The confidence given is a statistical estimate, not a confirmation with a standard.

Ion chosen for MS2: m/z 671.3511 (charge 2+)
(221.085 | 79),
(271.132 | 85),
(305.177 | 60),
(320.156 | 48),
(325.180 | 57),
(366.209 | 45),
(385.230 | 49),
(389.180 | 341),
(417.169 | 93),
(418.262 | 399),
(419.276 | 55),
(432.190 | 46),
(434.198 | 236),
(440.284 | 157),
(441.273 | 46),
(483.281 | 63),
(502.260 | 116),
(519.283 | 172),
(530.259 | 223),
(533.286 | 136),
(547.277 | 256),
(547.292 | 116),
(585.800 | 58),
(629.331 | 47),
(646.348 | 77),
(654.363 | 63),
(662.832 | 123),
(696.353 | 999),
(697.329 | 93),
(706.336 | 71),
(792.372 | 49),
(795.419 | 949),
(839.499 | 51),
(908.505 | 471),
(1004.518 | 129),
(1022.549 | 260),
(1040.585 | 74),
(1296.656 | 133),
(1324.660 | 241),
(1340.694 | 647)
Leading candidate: YGVNLVYDLGTK [99%]
Mods: none
Theoretical neutral mass: 1340.6976 Da
Error: -7.4 ppm
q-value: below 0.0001
Measured neutral mass: 1340.688 Da
Order not fixed by the main ion series: Y1-V3, G10-K12
Fragment ions:
y3	305.18
b3	320.16
b4-NH3	417.17
y4	418.26
b4	434.20
b5-NH3	530.26
y5	533.29
b5	547.29
b6-NH3	629.33
b6	646.35
prec-NH3++	662.83
y6	696.35
b7-NH3	792.37
y7	795.42
y8	908.51
y9-H2O	1004.52
y9	1022.55

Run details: Proteolysis was carried out with trypsin.